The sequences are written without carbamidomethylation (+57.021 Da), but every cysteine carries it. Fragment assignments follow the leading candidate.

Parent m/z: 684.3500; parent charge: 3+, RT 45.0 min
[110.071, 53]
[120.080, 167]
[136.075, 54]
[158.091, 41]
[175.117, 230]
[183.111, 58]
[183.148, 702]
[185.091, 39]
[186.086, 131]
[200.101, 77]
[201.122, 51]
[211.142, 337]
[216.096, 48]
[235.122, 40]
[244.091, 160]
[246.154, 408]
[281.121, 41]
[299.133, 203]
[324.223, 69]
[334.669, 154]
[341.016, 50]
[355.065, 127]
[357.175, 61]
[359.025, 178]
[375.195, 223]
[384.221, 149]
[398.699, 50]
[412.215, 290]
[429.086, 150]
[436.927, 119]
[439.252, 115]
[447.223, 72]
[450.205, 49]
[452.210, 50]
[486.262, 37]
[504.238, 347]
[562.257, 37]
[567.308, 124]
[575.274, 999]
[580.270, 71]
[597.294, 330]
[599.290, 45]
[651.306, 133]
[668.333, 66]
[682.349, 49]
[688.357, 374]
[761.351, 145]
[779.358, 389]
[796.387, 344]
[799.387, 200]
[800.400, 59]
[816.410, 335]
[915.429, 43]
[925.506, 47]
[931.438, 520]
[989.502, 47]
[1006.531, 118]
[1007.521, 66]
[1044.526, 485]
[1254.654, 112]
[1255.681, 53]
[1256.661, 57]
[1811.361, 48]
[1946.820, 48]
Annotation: 175.117 -> y1, 246.154 -> y2, 375.195 -> y3, 504.238 -> y4, 575.274 -> y5, 688.357 -> y6, 816.410 -> y7, 931.438 -> y8, 1044.526 -> y9, 1254.654 -> y11, 185.091 -> b2, 299.133 -> b3, 412.215 -> b4, 597.294 -> b6, 668.333 -> b7, 796.387 -> b8, 1006.531 -> b10, 158.091 -> y1-NH3, 799.387 -> y7-NH3, 281.121 -> b3-H2O, 452.210 -> b5-NH3, 580.270 -> b6-NH3, 651.306 -> b7-NH3, 779.358 -> b8-NH3, 989.502 -> b10-NH3, 384.221 -> a4, 183.148 -> PI-CO internal, 186.086 -> GQ internal, 200.101 -> QA internal, 211.142 -> PI internal, 216.096 -> DQ-CO internal, 244.091 -> DQ internal, 324.223 -> PII internal, 357.175 -> IDQ internal, 439.252 -> PIID internal, 567.308 -> PIIDQ internal
Likeliest peptide: PSNIGQAQPIIDQLAEEAR selected as M+1
Conf.: 0.90
Modified residues: none | Chemical formula: C87H144N26O31 | Calculated mass: 2049.0491 Da | Matched intensity: 80% | Backbone bonds with an ion: 15 of 18 | Protein match: Poly(U)-binding-splicing factor PUF60 (PUF60, Q9UHX1) | Position in protein: 205-223 | Organism: Homo sapiens | Observed mass: 2050.028 Da (M+1 peak)

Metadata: The sample under study is from Homo sapiens. Proteolysis was carried out with trypsin. Peptides were fragmented with HCD.